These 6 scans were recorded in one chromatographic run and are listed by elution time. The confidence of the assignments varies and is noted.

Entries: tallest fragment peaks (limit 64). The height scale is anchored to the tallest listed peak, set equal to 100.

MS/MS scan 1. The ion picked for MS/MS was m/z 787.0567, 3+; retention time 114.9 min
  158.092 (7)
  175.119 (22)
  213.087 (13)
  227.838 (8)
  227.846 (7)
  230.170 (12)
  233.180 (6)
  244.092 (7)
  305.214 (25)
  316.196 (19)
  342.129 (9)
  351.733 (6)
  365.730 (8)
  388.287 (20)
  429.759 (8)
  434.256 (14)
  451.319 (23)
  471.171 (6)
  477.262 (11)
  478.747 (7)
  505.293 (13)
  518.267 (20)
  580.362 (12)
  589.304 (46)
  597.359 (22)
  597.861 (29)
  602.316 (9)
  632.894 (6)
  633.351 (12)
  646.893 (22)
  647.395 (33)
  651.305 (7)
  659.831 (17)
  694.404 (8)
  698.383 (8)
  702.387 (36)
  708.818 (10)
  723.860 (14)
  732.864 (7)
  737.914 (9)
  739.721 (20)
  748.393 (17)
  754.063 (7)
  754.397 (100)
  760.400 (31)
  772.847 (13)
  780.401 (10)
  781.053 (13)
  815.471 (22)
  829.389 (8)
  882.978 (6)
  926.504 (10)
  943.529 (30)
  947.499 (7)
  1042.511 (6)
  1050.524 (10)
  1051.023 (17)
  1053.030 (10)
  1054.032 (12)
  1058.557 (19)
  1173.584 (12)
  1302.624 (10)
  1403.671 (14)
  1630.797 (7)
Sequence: [+304.2071]-RTS[+79.9663]VQTEDDQLIAGQSAR
Estimated confidence: moderate
Next best: [+304.2071]-RT[+79.9663]SVQTEDDQLIAGQSAR (very weak)
Peak assignments, taking the likeliest candidate:
  158.092 (7) = y(1)-NH3
  175.119 (22) = y(1)
  213.087 (13) = ?
  227.838 (8) = ?
  227.846 (7) = ?
  230.170 (12) = ?
  233.180 (6) = ?
  244.092 (7) = internal-DQ
  305.214 (25) = whole tag
  316.196 (19) = b(3)-H3PO4²⁺
  342.129 (9) = ?
  351.733 (6) = ?
  365.730 (8) = b(4)-H3PO4²⁺
  388.287 (20) = ?
  429.759 (8) = b(5)-H3PO4²⁺
  434.256 (14) = ?
  451.319 (23) = ?
  471.171 (6) = ?
  477.262 (11) = ?
  478.747 (7) = b(5)²⁺
  505.293 (13) = ?
  518.267 (20) = y(5)
  580.362 (12) = ?
  589.304 (46) = y(6)
  597.359 (22) = ?
  597.861 (29) = ?
  602.316 (9) = b(8)-H3PO4²⁺
  632.894 (6) = ?
  633.351 (12) = ?
  646.893 (22) = ?
  647.395 (33) = ?
  651.305 (7) = b(8)²⁺
  659.831 (17) = b(9)-H3PO4²⁺
  694.404 (8) = ?
  698.383 (8) = ?
  702.387 (36) = y(7)
  708.818 (10) = b(9)²⁺
  723.860 (14) = b(10)-H3PO4²⁺
  732.864 (7) = ?
  737.914 (9) = ?
  739.721 (20) = ?
  748.393 (17) = ?
  754.063 (7) = ?
  754.397 (100) = precursor-H3PO4³⁺
  760.400 (31) = ?
  772.847 (13) = b(10)²⁺
  780.401 (10) = b(11)-H3PO4²⁺
  781.053 (13) = precursor-H2O³⁺
  815.471 (22) = y(8)
  829.389 (8) = b(11)²⁺
  882.978 (6) = ?
  926.504 (10) = y(9)-NH3
  943.529 (30) = y(9)
  947.499 (7) = ?
  1042.511 (6) = ?
  1050.524 (10) = ?
  1051.023 (17) = ?
  1053.030 (10) = ?
  1054.032 (12) = ?
  1058.557 (19) = y(10)
  1173.584 (12) = y(11)
  1302.624 (10) = y(12)
  1403.671 (14) = y(13)
  1630.797 (7) = y(15)

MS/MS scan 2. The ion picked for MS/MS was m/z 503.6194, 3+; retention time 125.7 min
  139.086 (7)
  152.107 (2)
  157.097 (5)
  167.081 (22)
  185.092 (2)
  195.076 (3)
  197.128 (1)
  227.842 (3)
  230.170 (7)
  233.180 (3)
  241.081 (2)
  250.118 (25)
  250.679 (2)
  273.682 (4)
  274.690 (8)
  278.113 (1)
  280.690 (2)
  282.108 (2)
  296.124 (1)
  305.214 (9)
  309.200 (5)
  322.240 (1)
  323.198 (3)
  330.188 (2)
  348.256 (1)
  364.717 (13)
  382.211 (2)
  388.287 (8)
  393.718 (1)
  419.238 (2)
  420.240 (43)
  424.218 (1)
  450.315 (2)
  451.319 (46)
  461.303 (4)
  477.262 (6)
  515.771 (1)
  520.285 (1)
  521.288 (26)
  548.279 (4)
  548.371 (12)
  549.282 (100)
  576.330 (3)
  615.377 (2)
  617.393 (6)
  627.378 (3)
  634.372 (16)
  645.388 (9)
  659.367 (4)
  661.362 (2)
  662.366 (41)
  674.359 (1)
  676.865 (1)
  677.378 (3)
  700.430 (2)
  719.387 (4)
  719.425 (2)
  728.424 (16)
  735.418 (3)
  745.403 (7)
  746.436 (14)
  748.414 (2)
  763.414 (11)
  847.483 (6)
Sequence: [+304.2071]-DELTES[-18.0106]PK[+304.2071]
Estimated confidence: strong
Protein match: SERPINE1 mRNA-binding protein 1 (SERBP1, Q8NC51)
Protein's organism: Homo sapiens
Peak assignments:
  139.086 (7) = internal-S[-18.0106]P-CO
  152.107 (2) = ?
  157.097 (5) = ?
  167.081 (22) = internal-S[-18.0106]P
  185.092 (2) = ?
  195.076 (3) = ?
  197.128 (1) = ?
  227.842 (3) = ?
  230.170 (7) = ?
  233.180 (3) = ?
  241.081 (2) = ?
  250.118 (25) = ?
  250.679 (2) = ?
  273.682 (4) = ?
  274.690 (8) = y(2)²⁺
  278.113 (1) = internal-ES[-18.0106]P-H2O
  280.690 (2) = ?
  282.108 (2) = ?
  296.124 (1) = internal-ES[-18.0106]P
  305.214 (9) = whole tag
  309.200 (5) = y(3)²⁺
  322.240 (1) = ?
  323.198 (3) = ?
  330.188 (2) = ?
  348.256 (1) = ?
  364.717 (13) = y(4)-H2O²⁺
  382.211 (2) = ?
  388.287 (8) = ?
  393.718 (1) = ?
  419.238 (2) = ?
  420.240 (43) = b(1)
  424.218 (1) = ?
  450.315 (2) = ?
  451.319 (46) = y(1)
  461.303 (4) = ?
  477.262 (6) = ?
  515.771 (1) = ?
  520.285 (1) = ?
  521.288 (26) = a(2)
  548.279 (4) = ?
  548.371 (12) = y(2)
  549.282 (100) = b(2)
  576.330 (3) = ?
  615.377 (2) = ?
  617.393 (6) = y(3)
  627.378 (3) = ?
  634.372 (16) = a(3)
  645.388 (9) = ?
  659.367 (4) = ?
  661.362 (2) = ?
  662.366 (41) = b(3)
  674.359 (1) = ?
  676.865 (1) = ?
  677.378 (3) = ?
  700.430 (2) = ?
  719.387 (4) = ?
  719.425 (2) = ?
  728.424 (16) = y(4)-H2O
  735.418 (3) = a(4)
  745.403 (7) = b(4)-H2O
  746.436 (14) = y(4)
  748.414 (2) = ?
  763.414 (11) = b(4)
  847.483 (6) = y(5)

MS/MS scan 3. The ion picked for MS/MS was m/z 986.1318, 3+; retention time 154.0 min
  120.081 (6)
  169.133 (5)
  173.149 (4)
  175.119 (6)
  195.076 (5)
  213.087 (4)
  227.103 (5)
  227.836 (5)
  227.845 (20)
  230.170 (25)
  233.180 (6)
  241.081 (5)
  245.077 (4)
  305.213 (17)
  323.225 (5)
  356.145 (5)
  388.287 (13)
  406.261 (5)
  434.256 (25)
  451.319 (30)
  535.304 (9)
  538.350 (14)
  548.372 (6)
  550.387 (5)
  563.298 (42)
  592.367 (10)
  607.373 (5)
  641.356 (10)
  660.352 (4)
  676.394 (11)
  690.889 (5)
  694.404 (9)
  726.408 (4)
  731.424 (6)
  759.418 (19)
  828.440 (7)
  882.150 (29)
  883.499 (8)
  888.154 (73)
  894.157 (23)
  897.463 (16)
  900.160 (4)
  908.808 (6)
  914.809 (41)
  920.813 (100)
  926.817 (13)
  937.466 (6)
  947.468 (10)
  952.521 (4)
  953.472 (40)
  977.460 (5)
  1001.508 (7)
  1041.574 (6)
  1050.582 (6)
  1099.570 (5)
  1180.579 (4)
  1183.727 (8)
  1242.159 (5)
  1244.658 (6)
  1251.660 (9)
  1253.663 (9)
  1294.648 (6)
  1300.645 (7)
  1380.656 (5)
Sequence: [+304.2071]-EEPVS[+79.9663]S[+79.9663]GPEEAVGK[+304.2071]SS[+79.9663]SK[+304.2071]
Estimated confidence: moderate
Next best: [+304.2071]-EEPVS[+79.9663]S[+79.9663]GPEEAVGK[+304.2071]S[+79.9663]SSK[+304.2071] (very weak)
Protein match: Nucleolar protein 56 (NOP56, O00567)
Protein's organism: Homo sapiens
Peak assignments, taking the likeliest candidate:
  120.081 (6) = ?
  169.133 (5) = ?
  173.149 (4) = ?
  175.119 (6) = ?
  195.076 (5) = ?
  213.087 (4) = ?
  227.103 (5) = ?
  227.836 (5) = ?
  227.845 (20) = ?
  230.170 (25) = ?
  233.180 (6) = ?
  241.081 (5) = ?
  245.077 (4) = ?
  305.213 (17) = whole tag
  323.225 (5) = ?
  356.145 (5) = internal-PEE
  388.287 (13) = ?
  406.261 (5) = a(1)
  434.256 (25) = b(1)
  451.319 (30) = y(1)
  535.304 (9) = a(2)
  538.350 (14) = y(2)
  548.372 (6) = ?
  550.387 (5) = ?
  563.298 (42) = b(2)
  592.367 (10) = y(6)-H3PO4²⁺
  607.373 (5) = y(3)-H3PO4
  641.356 (10) = y(6)²⁺
  660.352 (4) = b(3)
  676.394 (11) = ?
  690.889 (5) = y(7)²⁺
  694.404 (9) = y(4)-H3PO4
  726.408 (4) = y(8)²⁺
  731.424 (6) = a(4)
  759.418 (19) = b(4)
  828.440 (7) = b(5)-H3PO4
  882.150 (29) = ?
  883.499 (8) = y(12)-H3PO4²⁺
  888.154 (73) = ?
  894.157 (23) = ?
  897.463 (16) = ?
  900.160 (4) = ?
  908.808 (6) = ?
  914.809 (41) = ?
  920.813 (100) = ?
  926.817 (13) = ?
  937.466 (6) = ?
  947.468 (10) = ?
  952.521 (4) = ?
  953.472 (40) = precursor-H3PO4³⁺
  977.460 (5) = ?
  1001.508 (7) = ?
  1041.574 (6) = ?
  1050.582 (6) = ?
  1099.570 (5) = ?
  1180.579 (4) = ?
  1183.727 (8) = y(6)-H3PO4
  1242.159 (5) = ?
  1244.658 (6) = ?
  1251.660 (9) = ?
  1253.663 (9) = ?
  1294.648 (6) = ?
  1300.645 (7) = ?
  1380.656 (5) = ?

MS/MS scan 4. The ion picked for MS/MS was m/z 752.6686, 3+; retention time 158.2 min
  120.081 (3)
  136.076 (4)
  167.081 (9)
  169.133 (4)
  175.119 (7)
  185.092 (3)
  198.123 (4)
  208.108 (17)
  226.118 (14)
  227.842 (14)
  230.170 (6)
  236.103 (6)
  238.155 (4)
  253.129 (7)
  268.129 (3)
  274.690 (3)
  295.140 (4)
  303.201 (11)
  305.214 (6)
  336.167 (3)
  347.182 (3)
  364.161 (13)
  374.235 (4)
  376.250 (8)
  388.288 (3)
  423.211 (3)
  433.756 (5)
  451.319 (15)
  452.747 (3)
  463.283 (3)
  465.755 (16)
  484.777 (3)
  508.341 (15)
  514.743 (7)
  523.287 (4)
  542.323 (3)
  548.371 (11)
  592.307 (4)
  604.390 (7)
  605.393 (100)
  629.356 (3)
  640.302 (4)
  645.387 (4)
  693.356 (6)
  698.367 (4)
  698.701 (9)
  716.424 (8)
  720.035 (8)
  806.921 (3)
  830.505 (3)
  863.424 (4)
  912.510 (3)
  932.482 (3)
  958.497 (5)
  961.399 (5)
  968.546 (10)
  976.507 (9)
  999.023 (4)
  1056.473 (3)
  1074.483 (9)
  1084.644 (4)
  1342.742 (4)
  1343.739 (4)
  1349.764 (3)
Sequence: [+304.2071]-AM[+15.9949]S[+79.9663]TTS[+79.9663]ISS[+79.9663]PQPGK[+304.2071]
Estimated confidence: weak
Next best: [+304.2071]-AM[+15.9949]S[+79.9663]TT[+79.9663]SISS[+79.9663]PQPGK[+304.2071] (very weak); [+304.2071]-AM[+15.9949]S[+79.9663]TTS[+79.9663]IS[+79.9663]SPQPGK[+304.2071] (very weak); [+304.2071]-AM[+15.9949]ST[+79.9663]TS[+79.9663]ISS[+79.9663]PQPGK[+304.2071] (very weak)
Peak assignments, taking the likeliest candidate:
  120.081 (3) = ?
  136.076 (4) = ?
  167.081 (9) = ?
  169.133 (4) = ?
  175.119 (7) = ?
  185.092 (3) = ?
  198.123 (4) = ?
  208.108 (17) = ?
  226.118 (14) = ?
  227.842 (14) = ?
  230.170 (6) = ?
  236.103 (6) = ?
  238.155 (4) = ?
  253.129 (7) = ?
  268.129 (3) = ?
  274.690 (3) = ?
  295.140 (4) = ?
  303.201 (11) = y(3)²⁺
  305.214 (6) = whole tag
  336.167 (3) = ?
  347.182 (3) = ?
  364.161 (13) = ?
  374.235 (4) = ?
  376.250 (8) = b(1)
  388.288 (3) = ?
  423.211 (3) = ?
  433.756 (5) = ?
  451.319 (15) = y(1)
  452.747 (3) = ?
  463.283 (3) = ?
  465.755 (16) = ?
  484.777 (3) = ?
  508.341 (15) = y(2)
  514.743 (7) = ?
  523.287 (4) = b(2)
  542.323 (3) = ?
  548.371 (11) = ?
  592.307 (4) = b(3)-H3PO4
  604.390 (7) = ?
  605.393 (100) = y(3)
  629.356 (3) = ?
  640.302 (4) = ?
  645.387 (4) = ?
  693.356 (6) = b(4)-H3PO4
  698.367 (4) = ?
  698.701 (9) = ?
  716.424 (8) = y(4)-NH3
  720.035 (8) = ?
  806.921 (3) = ?
  830.505 (3) = y(5)
  863.424 (4) = ?
  912.510 (3) = ?
  932.482 (3) = ?
  958.497 (5) = ?
  961.399 (5) = b(6)-H3PO4
  968.546 (10) = ?
  976.507 (9) = ?
  999.023 (4) = ?
  1056.473 (3) = ?
  1074.483 (9) = b(7)-H3PO4
  1084.644 (4) = ?
  1342.742 (4) = ?
  1343.739 (4) = ?
  1349.764 (3) = ?

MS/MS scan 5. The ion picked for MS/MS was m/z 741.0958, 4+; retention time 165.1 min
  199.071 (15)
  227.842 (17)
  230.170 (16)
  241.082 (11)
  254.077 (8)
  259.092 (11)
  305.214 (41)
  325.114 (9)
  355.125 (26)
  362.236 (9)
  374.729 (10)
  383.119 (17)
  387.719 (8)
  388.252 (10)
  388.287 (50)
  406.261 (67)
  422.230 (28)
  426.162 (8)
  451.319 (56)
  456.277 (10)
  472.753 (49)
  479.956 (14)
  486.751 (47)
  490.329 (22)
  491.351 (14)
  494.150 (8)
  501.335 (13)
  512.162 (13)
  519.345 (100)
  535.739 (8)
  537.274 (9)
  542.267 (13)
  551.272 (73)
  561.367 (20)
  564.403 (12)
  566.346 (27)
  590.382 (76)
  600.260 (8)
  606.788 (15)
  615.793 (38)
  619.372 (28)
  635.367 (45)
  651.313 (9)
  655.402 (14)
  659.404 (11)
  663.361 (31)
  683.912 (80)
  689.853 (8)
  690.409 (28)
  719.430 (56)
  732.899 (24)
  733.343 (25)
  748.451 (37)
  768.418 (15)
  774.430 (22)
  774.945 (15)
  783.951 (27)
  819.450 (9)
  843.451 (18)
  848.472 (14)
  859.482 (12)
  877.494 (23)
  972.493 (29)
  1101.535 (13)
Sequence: [+304.2071]-TIAS[+79.9663]DS[+79.9663]EEEAGK[+304.2071]ELS[+79.9663]DK[+304.2071]
Estimated confidence: very strong
Protein match: Protein IWS1 homolog (IWS1, Q96ST2)
Protein's organism: Homo sapiens
Peak assignments:
  199.071 (15) = ?
  227.842 (17) = ?
  230.170 (16) = ?
  241.082 (11) = internal-EE-H2O
  254.077 (8) = ?
  259.092 (11) = internal-EE
  305.214 (41) = whole tag
  325.114 (9) = ?
  355.125 (26) = ?
  362.236 (9) = ?
  374.729 (10) = y(4)-H3PO4²⁺
  383.119 (17) = ?
  387.719 (8) = ?
  388.252 (10) = ?
  388.287 (50) = ?
  406.261 (67) = b(1)
  422.230 (28) = ?
  426.162 (8) = ?
  451.319 (56) = y(1)
  456.277 (10) = ?
  472.753 (49) = ?
  479.956 (14) = ?
  486.751 (47) = ?
  490.329 (22) = internal-GK[+304.2071]
  491.351 (14) = a(2)
  494.150 (8) = ?
  501.335 (13) = b(2)-H2O
  512.162 (13) = ?
  519.345 (100) = b(2)
  535.739 (8) = ?
  537.274 (9) = ?
  542.267 (13) = ?
  551.272 (73) = ?
  561.367 (20) = internal-AGK[+304.2071]
  564.403 (12) = ?
  566.346 (27) = y(2)
  590.382 (76) = b(3)
  600.260 (8) = ?
  606.788 (15) = ?
  615.793 (38) = ?
  619.372 (28) = internal-GK[+304.2071]E
  635.367 (45) = y(3)-H3PO4
  651.313 (9) = ?
  655.402 (14) = y(6)-H3PO4²⁺
  659.404 (11) = b(4)-H3PO4
  663.361 (31) = ?
  683.912 (80) = y(7)-H3PO4²⁺
  689.853 (8) = ?
  690.409 (28) = internal-EAGK[+304.2071]
  719.430 (56) = y(8)-H3PO4²⁺
  732.899 (24) = y(7)²⁺
  733.343 (25) = y(3)
  748.451 (37) = y(4)-H3PO4
  768.418 (15) = y(8)²⁺
  774.430 (22) = b(5)-H3PO4
  774.945 (15) = ?
  783.951 (27) = y(9)-H3PO4²⁺
  819.450 (9) = ?
  843.451 (18) = ?
  848.472 (14) = y(10)-H3PO4²⁺
  859.482 (12) = ?
  877.494 (23) = y(5)-H3PO4
  972.493 (29) = ?
  1101.535 (13) = ?

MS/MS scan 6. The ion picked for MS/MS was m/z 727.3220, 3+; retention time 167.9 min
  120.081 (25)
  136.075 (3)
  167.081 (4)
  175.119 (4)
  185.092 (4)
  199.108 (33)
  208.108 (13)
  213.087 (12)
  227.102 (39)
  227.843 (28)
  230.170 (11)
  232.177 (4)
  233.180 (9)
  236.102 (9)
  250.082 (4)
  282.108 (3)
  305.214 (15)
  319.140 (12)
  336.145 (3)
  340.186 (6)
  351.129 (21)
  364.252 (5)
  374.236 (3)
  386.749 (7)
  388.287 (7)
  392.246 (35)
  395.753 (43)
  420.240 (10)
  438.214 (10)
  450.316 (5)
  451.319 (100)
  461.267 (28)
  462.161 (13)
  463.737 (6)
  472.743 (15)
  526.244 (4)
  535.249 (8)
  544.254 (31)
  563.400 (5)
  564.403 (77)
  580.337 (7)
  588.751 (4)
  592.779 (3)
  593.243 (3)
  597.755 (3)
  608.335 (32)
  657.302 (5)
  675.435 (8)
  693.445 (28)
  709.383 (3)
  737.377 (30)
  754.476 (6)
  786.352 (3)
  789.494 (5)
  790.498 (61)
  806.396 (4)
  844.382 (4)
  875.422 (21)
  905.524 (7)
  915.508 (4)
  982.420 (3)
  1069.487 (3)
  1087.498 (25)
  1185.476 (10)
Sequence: unidentified

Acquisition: Sampled organism(s): Homo sapiens. Sample conditions: method: TMTpro 18-plex, Orbitrap HCD MS2. Enzymatic digestion was performed using trypsin. Fragmentation mode: HCD.